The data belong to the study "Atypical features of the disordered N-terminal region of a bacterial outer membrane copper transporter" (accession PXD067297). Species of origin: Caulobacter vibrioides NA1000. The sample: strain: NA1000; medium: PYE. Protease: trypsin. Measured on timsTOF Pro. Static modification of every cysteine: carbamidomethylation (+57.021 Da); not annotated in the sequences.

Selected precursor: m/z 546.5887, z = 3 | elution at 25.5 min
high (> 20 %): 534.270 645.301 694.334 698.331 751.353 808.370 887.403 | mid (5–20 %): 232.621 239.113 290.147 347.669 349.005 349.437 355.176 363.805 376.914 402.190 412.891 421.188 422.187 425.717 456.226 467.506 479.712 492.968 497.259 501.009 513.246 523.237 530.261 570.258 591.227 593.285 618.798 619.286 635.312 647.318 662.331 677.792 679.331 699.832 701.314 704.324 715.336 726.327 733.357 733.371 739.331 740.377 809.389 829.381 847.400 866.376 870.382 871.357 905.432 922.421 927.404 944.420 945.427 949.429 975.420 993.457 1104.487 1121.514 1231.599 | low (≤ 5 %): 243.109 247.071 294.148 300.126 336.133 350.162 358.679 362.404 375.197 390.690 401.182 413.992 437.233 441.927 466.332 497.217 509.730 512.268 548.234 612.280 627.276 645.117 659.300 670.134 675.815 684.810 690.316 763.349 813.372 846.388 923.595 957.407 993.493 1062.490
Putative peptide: THPAWTGGN[Ammonia-loss]AQLMDR - moderate, 65%; alternatively THPAWTGGNAQ[Ammonia-loss]LMDR - very low, 10%
Assignments for the first candidate: 239.113 is b2 | 290.147 is y2 | 347.669 is b6++ | 355.176 is PAW internal | 358.679 is y6-NH3++ | 421.188 is y3 | 456.226 is PAWT internal | 479.712 is b10-H2O++ | 513.246 is PAWTG internal | 523.237 is y10++ | 534.270 is y4 | 593.285 is b5 | 645.301 is y5-NH3 | 662.331 is y5 | 694.334 is b6 | 733.371 is y6 | 751.353 is b7 | 808.370 is b8 | 870.382 is y8-NH3 | 887.403 is y8 | 927.404 is y9-NH3 | 944.420 is y9 | 1104.487 is b11